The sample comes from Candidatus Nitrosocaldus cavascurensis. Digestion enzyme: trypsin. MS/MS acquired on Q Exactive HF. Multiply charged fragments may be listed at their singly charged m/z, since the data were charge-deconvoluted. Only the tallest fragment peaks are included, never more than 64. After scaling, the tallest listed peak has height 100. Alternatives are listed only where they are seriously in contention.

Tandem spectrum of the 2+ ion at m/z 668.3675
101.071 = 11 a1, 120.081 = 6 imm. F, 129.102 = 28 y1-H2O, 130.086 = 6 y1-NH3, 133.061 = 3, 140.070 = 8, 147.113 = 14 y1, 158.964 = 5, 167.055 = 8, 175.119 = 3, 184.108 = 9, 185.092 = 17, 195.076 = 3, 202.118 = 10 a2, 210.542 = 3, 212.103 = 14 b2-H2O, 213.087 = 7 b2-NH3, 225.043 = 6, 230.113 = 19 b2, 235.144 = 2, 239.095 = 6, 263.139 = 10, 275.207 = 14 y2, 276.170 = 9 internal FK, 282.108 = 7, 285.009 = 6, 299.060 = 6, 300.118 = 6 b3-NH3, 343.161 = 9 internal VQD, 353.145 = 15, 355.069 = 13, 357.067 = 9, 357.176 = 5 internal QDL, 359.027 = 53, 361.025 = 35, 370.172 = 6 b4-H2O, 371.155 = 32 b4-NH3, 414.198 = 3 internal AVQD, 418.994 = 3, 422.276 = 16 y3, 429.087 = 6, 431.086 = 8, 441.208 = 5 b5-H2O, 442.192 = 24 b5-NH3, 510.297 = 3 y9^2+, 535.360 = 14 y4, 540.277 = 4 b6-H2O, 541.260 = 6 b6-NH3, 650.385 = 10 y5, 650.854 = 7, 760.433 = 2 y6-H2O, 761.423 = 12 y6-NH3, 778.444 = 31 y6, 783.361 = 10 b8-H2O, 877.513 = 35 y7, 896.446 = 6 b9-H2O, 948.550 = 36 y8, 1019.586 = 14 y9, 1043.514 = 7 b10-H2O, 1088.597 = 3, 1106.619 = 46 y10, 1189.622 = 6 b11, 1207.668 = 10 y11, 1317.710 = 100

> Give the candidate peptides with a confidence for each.
- QTSAAVQDLFKK | 99%